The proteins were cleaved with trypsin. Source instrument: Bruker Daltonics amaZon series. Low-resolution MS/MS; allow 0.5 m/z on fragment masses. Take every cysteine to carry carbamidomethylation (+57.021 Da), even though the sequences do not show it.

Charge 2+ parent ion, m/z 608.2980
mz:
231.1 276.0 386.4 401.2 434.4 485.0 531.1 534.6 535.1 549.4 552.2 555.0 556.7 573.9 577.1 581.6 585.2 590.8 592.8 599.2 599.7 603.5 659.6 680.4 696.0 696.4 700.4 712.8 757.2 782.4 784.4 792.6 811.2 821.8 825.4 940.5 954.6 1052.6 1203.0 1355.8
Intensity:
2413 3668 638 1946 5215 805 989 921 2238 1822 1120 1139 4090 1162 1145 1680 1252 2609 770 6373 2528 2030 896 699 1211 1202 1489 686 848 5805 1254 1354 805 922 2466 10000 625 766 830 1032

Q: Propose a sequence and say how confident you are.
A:
  FKDEFDSSLK: 99%

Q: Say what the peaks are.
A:
276.0	b2
434.4	y4
535.1	y9(2+)
549.4	y5
599.2	p-18(2+)
696.4	y6
782.4	b6
825.4	y7
940.5	y8
1052.6	b9-17

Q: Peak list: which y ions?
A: y4, y5, y6, y7, y8 and y9.

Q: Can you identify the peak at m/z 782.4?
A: m/z 782.4 is assigned as b6, that is, the first 6 residues (FKDEFD), charge 1+.